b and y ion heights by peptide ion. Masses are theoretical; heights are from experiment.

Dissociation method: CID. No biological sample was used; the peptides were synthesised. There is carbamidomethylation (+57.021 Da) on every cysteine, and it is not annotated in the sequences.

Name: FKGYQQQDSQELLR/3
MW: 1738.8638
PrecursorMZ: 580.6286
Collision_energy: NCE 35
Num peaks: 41
167.10 1 b(3)^2+
175.12 13 y(1)
201.15 1 y(3)^2+
248.63 1 b(4)^2+
276.17 32 b(2)
288.20 30 y(2)
312.66 6 b(5)^2+
329.70 5 y(5)^2+
333.19 2 b(3)
373.21 13 y(6)^2+
376.69 22 b(6)^2+
401.29 54 y(3)
430.73 5 y(7)^2+
440.72 27 b(7)^2+
494.76 19 y(8)^2+
496.26 23 b(4)
498.23 66 b(8)^2+
530.33 100 y(4)
541.75 35 b(9)^2+
558.79 30 y(9)^2+
605.78 33 b(10)^2+
622.82 19 y(10)^2+
624.31 39 b(5)
658.39 57 y(5)
670.30 25 b(11)^2+
704.35 6 y(11)^2+
726.84 15 b(12)^2+
732.86 48 y(12)^2+
745.42 65 y(6)
752.37 31 b(6)
783.38 18 b(13)^2+
796.90 8 y(13)^2+
860.45 74 y(7)
880.43 13 b(7)
988.51 18 y(8)
995.46 14 b(8)
1082.49 8 b(9)
1116.56 3 y(9)
1210.55 1 b(10)
1244.62 1 y(10)
1452.68 1 b(12)

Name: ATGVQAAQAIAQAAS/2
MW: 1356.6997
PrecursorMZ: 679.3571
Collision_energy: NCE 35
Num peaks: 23
230.11 6 b(3)
248.12 3 y(3)
329.18 7 b(4)
376.18 10 y(4)
447.22 43 y(5)
457.24 13 b(5)
528.28 12 b(6)
560.30 15 y(6)
599.31 18 b(7)
631.34 21 y(7)
727.37 25 b(8)
759.40 15 y(8)
798.41 20 b(9)
830.44 10 y(9)
901.47 7 y(10)
911.49 100 b(10)
982.53 32 b(11)
1029.53 11 y(11)
1110.59 26 b(12)
1128.60 1 y(12)
1181.63 11 b(13)
1185.62 1 y(13)
1252.66 1 b(14)

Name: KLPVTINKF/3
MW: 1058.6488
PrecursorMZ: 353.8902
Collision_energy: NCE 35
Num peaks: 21
121.60 1 b(2)^2+
166.09 19 y(1)
170.12 1 b(3)^2+
204.62 1 y(3)^2+
219.66 5 b(4)^2+
242.19 1 b(2)
261.16 56 y(4)^2+
270.18 42 b(5)^2+
294.18 1 y(2)
311.68 54 y(5)^2+
326.72 25 b(6)^2+
339.24 13 b(3)
408.22 87 y(3)
438.31 58 b(4)
447.79 11 b(8)^2+
466.28 1 y(8)^2+
521.31 100 y(4)
539.36 38 b(5)
622.36 16 y(5)
652.44 1 b(6)
766.48 1 b(7)

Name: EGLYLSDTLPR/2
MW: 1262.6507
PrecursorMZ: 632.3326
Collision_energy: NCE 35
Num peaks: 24
175.12 1 y(1)
187.07 2 b(2)
272.17 43 y(2)
300.16 10 b(3)
301.17 1 y(5)^2+
344.68 1 y(6)^2+
385.26 12 y(3)
401.23 1 y(7)^2+
463.22 8 b(4)
486.30 11 y(4)
539.30 3 y(9)^2+
567.81 1 y(10)^2+
576.30 17 b(5)
601.33 22 y(5)
663.33 3 b(6)
688.36 100 y(6)
778.36 3 b(7)
801.45 54 y(7)
879.41 4 b(8)
964.51 31 y(8)
992.49 12 b(9)
1077.59 1 y(9)
1089.55 1 b(10)
1134.62 1 y(10)

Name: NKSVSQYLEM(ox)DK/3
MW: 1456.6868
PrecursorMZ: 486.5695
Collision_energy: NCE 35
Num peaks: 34
147.11 1 y(1)
205.09 1 y(3)^2+
215.13 2 b(4)^2+
243.15 10 b(2)
258.64 5 b(5)^2+
262.14 4 y(2)
269.61 3 y(4)^2+
322.67 16 b(6)^2+
326.15 30 y(5)^2+
330.18 1 b(3)
404.20 43 b(7)^2+
407.69 45 y(6)^2+
409.18 13 y(3)
429.25 15 b(4)
460.75 68 b(8)^2+
471.72 16 y(7)^2+
515.23 18 y(8)^2+
516.28 14 b(5)
525.27 11 b(9)^2+
538.22 100 y(4)
564.77 1 y(9)^2+
598.78 6 b(10)^2+
608.28 19 y(10)^2+
644.34 35 b(6)
651.30 83 y(5)
656.30 8 b(11)^2+
672.33 4 y(11)^2+
807.40 27 b(7)
814.37 48 y(6)
920.48 1 b(8)
942.42 1 y(7)
1029.46 1 y(8)
1049.53 1 b(9)
1128.52 1 y(9)

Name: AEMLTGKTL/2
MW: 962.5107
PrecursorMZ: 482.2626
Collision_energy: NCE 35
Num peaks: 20
201.09 40 b(2)
233.15 34 y(2)
260.16 1 y(5)^2+
316.70 1 y(6)^2+
332.13 34 b(3)
361.24 5 y(3)
366.19 1 b(7)^2+
382.22 31 y(7)^2+
416.72 11 b(8)^2+
418.27 75 y(4)
445.21 52 b(4)
446.74 3 y(8)^2+
519.31 100 y(5)
546.26 45 b(5)
603.28 7 b(6)
632.40 50 y(6)
731.38 47 b(7)
763.44 75 y(7)
832.42 53 b(8)
892.48 1 y(8)

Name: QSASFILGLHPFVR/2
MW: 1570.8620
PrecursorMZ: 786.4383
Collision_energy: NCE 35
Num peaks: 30
274.19 2 y(2)
287.14 1 b(3)
374.17 2 b(4)
413.24 3 y(7)^2+
421.26 3 y(3)
518.31 100 y(4)
521.24 4 b(5)
526.32 6 y(9)^2+
576.31 2 b(11)^2+
634.32 5 b(6)
643.37 11 y(11)^2+
655.37 81 y(5)
678.89 15 y(12)^2+
699.38 9 b(13)^2+
722.41 26 y(13)^2+
747.40 11 b(7)
768.45 90 y(6)
804.43 5 b(8)
825.47 97 y(7)
917.51 10 b(9)
938.56 70 y(8)
1051.64 27 y(9)
1054.57 46 b(10)
1151.62 2 b(11)
1198.71 11 y(10)
1285.74 8 y(11)
1298.69 2 b(12)
1356.78 4 y(12)
1397.76 14 b(13)
1443.81 2 y(13)

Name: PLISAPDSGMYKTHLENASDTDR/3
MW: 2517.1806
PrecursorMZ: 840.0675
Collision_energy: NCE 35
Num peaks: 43
297.13 1 y(5)^2+
324.23 6 b(3)
332.65 1 y(6)^2+
391.19 3 y(3)
411.26 2 b(4)
454.19 5 y(8)^2+
482.30 6 b(5)
506.22 1 y(4)
579.26 4 y(10)^2+
579.35 4 b(6)
593.25 3 y(5)
629.79 4 y(11)^2+
664.29 2 y(6)
681.34 3 b(13)^2+
693.83 2 y(12)^2+
694.38 11 b(7)
749.87 12 b(14)^2+
775.37 6 y(13)^2+
778.33 10 y(7)
781.41 3 b(8)
806.41 4 b(15)^2+
869.40 3 y(15)^2+
907.38 6 y(8)
912.91 10 y(16)^2+
927.96 4 b(17)^2+
963.47 5 b(18)^2+
969.47 2 b(10)
970.43 2 y(17)^2+
1018.95 100 y(18)^2+
1020.46 46 y(9)
1054.47 19 y(19)^2+
1064.50 6 b(20)^2+
1097.99 59 y(20)^2+
1132.53 3 b(11)
1154.53 42 y(21)^2+
1157.52 3 y(10)
1172.54 6 b(22)^2+
1211.07 2 y(22)^2+
1258.57 2 y(11)
1260.63 1 b(12)
1361.68 1 b(13)
1386.66 1 y(12)
1498.74 1 b(14)

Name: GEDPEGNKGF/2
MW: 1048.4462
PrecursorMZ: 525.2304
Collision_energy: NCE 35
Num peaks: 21
166.09 8 y(1)
187.07 21 b(2)
223.11 14 y(2)
302.10 43 b(3)
326.16 1 y(6)^2+
351.20 9 y(3)
374.68 88 y(7)^2+
399.15 4 b(4)
414.18 2 b(8)^2+
432.20 83 y(8)^2+
442.69 8 b(9)^2+
465.25 4 y(4)
496.72 2 y(9)^2+
528.19 1 b(5)
585.22 3 b(6)
651.31 7 y(6)
699.26 8 b(7)
748.36 100 y(7)
827.35 13 b(8)
863.39 35 y(8)
884.37 15 b(9)

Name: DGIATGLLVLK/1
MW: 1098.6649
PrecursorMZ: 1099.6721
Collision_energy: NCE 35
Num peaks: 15
357.18 3 b(4)
359.27 1 y(3)
458.22 2 b(5)
472.35 8 y(4)
515.25 2 b(6)
585.43 2 y(5)
628.33 21 b(7)
642.45 15 y(6)
741.41 47 b(8)
743.50 20 y(7)
814.54 25 y(8)
840.48 67 b(9)
927.62 6 y(9)
953.57 30 b(10)
984.65 100 y(10)

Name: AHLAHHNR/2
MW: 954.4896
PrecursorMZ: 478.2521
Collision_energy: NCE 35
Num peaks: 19
175.12 23 y(1)
197.12 5 b(4)^2+
209.10 77 b(2)
282.14 7 y(4)^2+
289.16 20 y(2)
322.19 75 b(3)
334.17 7 b(6)^2+
374.20 19 y(6)^2+
391.20 14 b(7)^2+
393.22 35 b(4)
426.22 36 y(3)
442.73 48 y(7)^2+
530.28 31 b(5)
563.28 48 y(4)
634.32 95 y(5)
667.34 31 b(6)
747.40 100 y(6)
781.39 19 b(7)
884.46 1 y(7)

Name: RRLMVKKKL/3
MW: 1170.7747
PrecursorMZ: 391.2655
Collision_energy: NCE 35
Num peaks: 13
130.60 1 y(2)^2+
132.10 2 y(1)
260.20 15 y(2)
279.17 25 b(4)^2+
313.21 96 b(2)
328.70 3 b(5)^2+
373.75 51 y(6)^2+
456.80 100 b(7)^2+
520.85 32 b(8)^2+
656.40 1 b(5)
746.50 1 y(6)
784.50 1 b(6)
859.58 1 y(7)

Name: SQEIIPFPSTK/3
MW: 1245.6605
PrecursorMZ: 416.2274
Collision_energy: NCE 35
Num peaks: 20
147.11 1 y(1)
168.10 1 y(3)^2+
216.10 4 b(2)
216.63 4 y(4)^2+
248.16 1 y(2)
290.16 1 y(5)^2+
335.19 14 y(3)
338.69 100 y(6)^2+
345.14 7 b(3)
395.23 3 y(7)^2+
432.25 29 y(4)
451.77 1 y(8)^2+
458.22 21 b(4)
571.31 39 b(5)
579.31 5 y(5)
580.32 2 y(10)^2+
668.36 18 b(6)
676.37 22 y(6)
789.45 1 y(7)
815.43 2 b(7)